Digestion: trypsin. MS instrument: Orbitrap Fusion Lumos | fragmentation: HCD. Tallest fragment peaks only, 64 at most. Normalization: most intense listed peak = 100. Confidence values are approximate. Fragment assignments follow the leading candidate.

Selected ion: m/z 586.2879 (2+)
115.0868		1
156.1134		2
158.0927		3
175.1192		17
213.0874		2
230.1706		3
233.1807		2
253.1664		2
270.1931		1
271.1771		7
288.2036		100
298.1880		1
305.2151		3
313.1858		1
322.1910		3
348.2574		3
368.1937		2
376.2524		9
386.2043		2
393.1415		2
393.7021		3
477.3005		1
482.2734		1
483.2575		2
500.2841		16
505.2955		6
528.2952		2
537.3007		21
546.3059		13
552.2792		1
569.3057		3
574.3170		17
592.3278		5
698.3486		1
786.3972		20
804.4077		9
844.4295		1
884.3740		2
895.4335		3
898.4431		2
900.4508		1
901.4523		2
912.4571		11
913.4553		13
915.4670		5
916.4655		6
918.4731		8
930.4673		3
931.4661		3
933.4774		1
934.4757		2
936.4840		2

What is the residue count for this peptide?
7 residues in total.

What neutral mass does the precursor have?
Using (m/z − 1.00728) × 2, the mass is 1170.561 Da.

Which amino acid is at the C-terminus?
Arginine, written R.

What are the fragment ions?
y1 = 175.12, y2 = 288.20, y4 = 500.28, b1 = 376.25, b2 = 505.30, b5 = 884.37, y1-NH3 = 158.09, y2-H2O = 270.19, y2-NH3 = 271.18, y3-NH3 = 386.20, y4-H2O = 482.27, y4-NH3 = 483.26, y5-H3PO4 = 569.31, y6-H3PO4 = 698.35, b3-H3PO4 = 574.32, b5-H3PO4 = 786.40, a1 = 348.26, a2 = 477.30, precursor-H3PO4(2+) = 537.30, internal-PD = 213.09, intact tag = 305.22

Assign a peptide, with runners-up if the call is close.
(tmtpro)-AES(ph)PDLR
Probability correct: 0.99

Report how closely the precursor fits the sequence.
A theoretical m/z of 586.2876 puts the error at +0.5 ppm.